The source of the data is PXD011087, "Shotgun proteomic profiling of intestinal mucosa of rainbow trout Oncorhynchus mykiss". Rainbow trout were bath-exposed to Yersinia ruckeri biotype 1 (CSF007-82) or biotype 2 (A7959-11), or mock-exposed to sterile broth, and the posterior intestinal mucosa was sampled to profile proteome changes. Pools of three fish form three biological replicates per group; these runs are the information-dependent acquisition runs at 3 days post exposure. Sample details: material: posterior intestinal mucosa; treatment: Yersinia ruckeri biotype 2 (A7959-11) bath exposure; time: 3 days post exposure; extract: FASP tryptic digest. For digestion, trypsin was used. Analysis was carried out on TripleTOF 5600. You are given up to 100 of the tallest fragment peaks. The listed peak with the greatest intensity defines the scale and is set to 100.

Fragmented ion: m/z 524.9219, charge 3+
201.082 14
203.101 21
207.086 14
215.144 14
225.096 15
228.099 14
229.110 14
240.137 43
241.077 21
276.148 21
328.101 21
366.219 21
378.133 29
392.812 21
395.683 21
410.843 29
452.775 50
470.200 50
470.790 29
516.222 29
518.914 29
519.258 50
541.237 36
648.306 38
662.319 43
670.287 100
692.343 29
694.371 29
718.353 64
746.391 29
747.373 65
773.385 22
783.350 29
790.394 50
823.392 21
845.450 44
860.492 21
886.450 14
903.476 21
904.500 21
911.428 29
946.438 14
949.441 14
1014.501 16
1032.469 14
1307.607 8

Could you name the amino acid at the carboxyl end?
Residue: lysine (K).

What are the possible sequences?
HSSASAEIQKEEEK, probability 0.99

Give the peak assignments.
670.29  b7
718.35  y13^2
470.20  b5
790.39  y6
541.24  b6
911.43  b9
516.22  y4-H2O
518.91  parent-H2O^3
783.35  b8
203.10  y3^2
903.48  y7
1014.50  y8-H2O
225.10  b2
207.09  b2-H2O
886.45  y7-NH3

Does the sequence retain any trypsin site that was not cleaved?
Cleavage did not occur after K10; the total is 1.

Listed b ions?
b2, b5, b6, b7, b8 and b9.

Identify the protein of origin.
DnaJ homolog subfamily C member 7 (LOC110538184, A0A8C7P5P4), residues 456 to 469; it is shared, with other genes numbering 1.